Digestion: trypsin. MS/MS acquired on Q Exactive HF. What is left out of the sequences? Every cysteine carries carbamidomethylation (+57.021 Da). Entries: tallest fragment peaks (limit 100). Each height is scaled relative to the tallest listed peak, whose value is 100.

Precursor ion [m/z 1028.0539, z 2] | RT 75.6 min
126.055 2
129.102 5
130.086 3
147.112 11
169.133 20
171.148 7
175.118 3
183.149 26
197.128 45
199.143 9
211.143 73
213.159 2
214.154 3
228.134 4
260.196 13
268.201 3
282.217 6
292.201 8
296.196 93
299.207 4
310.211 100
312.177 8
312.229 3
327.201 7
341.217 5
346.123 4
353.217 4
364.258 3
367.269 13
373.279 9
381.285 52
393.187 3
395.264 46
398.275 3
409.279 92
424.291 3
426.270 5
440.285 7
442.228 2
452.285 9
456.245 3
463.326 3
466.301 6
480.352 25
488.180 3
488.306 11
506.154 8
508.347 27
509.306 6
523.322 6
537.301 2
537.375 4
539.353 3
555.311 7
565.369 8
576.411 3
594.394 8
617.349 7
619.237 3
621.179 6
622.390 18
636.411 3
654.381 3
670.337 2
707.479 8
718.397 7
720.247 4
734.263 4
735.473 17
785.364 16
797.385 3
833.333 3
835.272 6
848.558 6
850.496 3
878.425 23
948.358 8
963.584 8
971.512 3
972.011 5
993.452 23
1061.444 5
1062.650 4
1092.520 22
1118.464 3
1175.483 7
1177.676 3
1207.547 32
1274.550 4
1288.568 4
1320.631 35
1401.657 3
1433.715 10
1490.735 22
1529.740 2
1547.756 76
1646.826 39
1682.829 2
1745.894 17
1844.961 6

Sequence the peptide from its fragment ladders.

Since the precursor at m/z 1028.0539 has charge 2+, its neutral mass is 2054.093 Da.

y series, C-terminal end first, starting from the mass of water plus a proton (19.018):
y1 147.112: +128.094 = K
y2 260.196: +113.084 = L/I
y3 373.279: +113.083 = L/I
y4 488.306: +115.027 = D
y5 617.349: +129.043 = E
y6 718.397: +101.048 = T
y7 878.425: +160.028 = C(+57.02)
y8 993.452: +115.027 = D
y9 1092.520: +99.068 = V
y10 1207.547: +115.027 = D
y11 1320.631: +113.084 = L/I
y12 1433.715: +113.084 = L/I
y13 1490.735: +57.020 = G
y14 1547.756: +57.021 = G
y15 1646.826: +99.070 = V
y16 1745.894: +99.068 = V
y17 1844.961: +99.067 = V
From the final y ion to the full peptide (MH+): 210.14 = a gap that fits L/I + P (order open)

b ladder (N-terminus first), start = proton (1.007):
b2 211.143: +210.136 = a gap that fits L/I + P (order open)
b3 310.211: +99.068 = V
b4 409.279: +99.068 = V
b5 508.347: +99.068 = V
b6 565.369: +57.022 = G
b7 622.390: +57.021 = G
b8 735.473: +113.083 = L/I
b9 848.558: +113.085 = L/I
b10 963.584: +115.026 = D
b11 1062.650: +99.066 = V
b12 1177.676: +115.026 = D
b(n) 1682.829: +505.153 = a gap, left open
From the end of the b ladder to the whole peptide (MH+, less water): 354.26 = a gap, left open

Together the steps give (210.136 Da)VVVGGLLDVDCTEDLLK, with each open stretch written as its mass. L = Leu or Ile.

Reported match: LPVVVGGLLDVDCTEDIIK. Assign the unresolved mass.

LP accounts for the 210.136 gap (calc. 210.137).
Peptide mass: 2054.097 Da (calculated).

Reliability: 99%
Annotated peaks: 129.102 = y1-H2O | 130.086 = y1-NH3 | 147.112 = y1 | 169.133 = internal PV-CO | 171.148 = internal VV-CO | 183.149 = a2 | 197.128 = internal PV | 199.143 = internal VV | 211.143 = b2 | 228.134 = internal GGL | 260.196 = y2 | 282.217 = a3 | 292.201 = b3-H2O | 296.196 = internal PVV | 310.211 = b3 | 327.201 = internal VGGL | 341.217 = internal GGLL | 346.123 = internal TED | 373.279 = y3 | 381.285 = a4 | 395.264 = internal PVVV | 409.279 = b4 | 452.285 = internal PVVVG | 480.352 = a5 | 488.306 = y4 | 506.154 = internal DCTE | 508.347 = b5 | 509.306 = internal PVVVGG | 537.375 = a6 | 565.369 = b6 | 594.394 = a7 | 617.349 = y5 | 622.390 = b7 | 707.479 = a8 | 718.397 = y6 | 735.473 = b8 | 848.558 = b9 | 878.425 = y7 | 963.584 = b10 | 971.512 = y18++ | 972.011 = y18++ M+1 | 993.452 = y8 | 1062.650 = b11 | 1092.520 = y9 | 1177.676 = b12 | 1207.547 = y10 | 1320.631 = y11 | 1433.715 = y12 | 1490.735 = y13 | 1529.740 = y14-H2O | 1547.756 = y14 | 1646.826 = y15 | 1682.829 = b16 | 1745.894 = y16 | 1844.961 = y17